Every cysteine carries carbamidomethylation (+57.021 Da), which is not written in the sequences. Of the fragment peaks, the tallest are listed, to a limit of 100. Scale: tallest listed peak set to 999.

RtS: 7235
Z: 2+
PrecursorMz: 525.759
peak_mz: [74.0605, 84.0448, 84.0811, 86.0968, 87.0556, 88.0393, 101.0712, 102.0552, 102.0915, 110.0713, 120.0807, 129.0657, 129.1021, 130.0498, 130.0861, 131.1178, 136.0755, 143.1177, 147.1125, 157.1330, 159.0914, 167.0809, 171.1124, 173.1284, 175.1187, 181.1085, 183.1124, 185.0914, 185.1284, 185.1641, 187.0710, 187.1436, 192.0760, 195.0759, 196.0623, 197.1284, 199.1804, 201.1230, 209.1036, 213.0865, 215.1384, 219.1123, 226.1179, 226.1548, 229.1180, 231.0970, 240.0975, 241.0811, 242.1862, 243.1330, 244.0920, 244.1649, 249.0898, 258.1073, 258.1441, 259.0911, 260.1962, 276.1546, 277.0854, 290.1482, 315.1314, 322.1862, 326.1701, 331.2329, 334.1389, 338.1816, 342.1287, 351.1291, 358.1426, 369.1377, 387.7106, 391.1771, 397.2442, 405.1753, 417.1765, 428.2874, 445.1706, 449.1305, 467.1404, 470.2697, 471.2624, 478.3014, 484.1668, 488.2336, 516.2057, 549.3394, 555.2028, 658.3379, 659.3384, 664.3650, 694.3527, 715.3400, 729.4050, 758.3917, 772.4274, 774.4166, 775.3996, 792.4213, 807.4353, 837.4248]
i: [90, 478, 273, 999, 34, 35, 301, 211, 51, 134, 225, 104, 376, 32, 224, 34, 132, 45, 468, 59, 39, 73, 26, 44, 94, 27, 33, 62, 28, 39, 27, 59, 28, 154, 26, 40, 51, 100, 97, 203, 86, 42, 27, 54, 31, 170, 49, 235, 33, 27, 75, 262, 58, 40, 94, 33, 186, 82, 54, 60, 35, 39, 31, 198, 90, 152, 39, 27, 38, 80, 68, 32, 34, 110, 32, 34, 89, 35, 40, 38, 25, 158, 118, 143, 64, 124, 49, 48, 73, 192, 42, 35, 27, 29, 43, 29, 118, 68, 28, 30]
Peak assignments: 147.1125: y1 +K | 260.1962: y2 +I | 331.2329: y3 +A | 478.3014: y4 +F | 549.3394: y5 +A | 664.3650: y6 +D | 792.4213: y7 +Q | 259.0911: b2 +EE | 129.1021: y1-H2O | 130.0861: y1-NH3 | 242.1862: y2-H2O | 774.4166: y7-H2O | 775.3996: y7-NH3 | 387.7106: y7-H2O 2+ | 241.0811: b2-H2O | 369.1377: b3-H2O | 484.1668: b4-H2O | 555.2028: b5-H2O | 102.0552: a1 | 231.0970: a2 | 290.1482: int AFA | 315.1314: int QDA | 334.1389: int DAF | 405.1753: int DAFA | 84.0448: imm. E-H2O | 84.0811: imm. K-NH3 | 86.0968: imm. L/I | 88.0393: imm. D | 101.0712: imm. Q | 120.0807: imm. F
Hits:
#1 EEQDAFAIK (0.99)
Formula: C46H71N11O17
Calculated mass: 1049.5029 Da
Bonds covered: 7 of 8
Protein: Acetyl-CoA acetyltransferase, mitochondrial (acat1, Q6AZA0)
Residues: 202-210
Stretches of unproven order: none

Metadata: Sample species: Danio rerio. Proteomics of whole brain homogenates from zebrafish larvae carrying the gabra1 sa43718 nonsense allele compared with wildtype siblings. Pools of nine brains per genotype with two biological replicates were analysed to find proteins with abnormal expression after loss of gabra1 function. Sample conditions: material: whole brain homogenate. Enzyme: trypsin. Mass spectrometer: Q Exactive.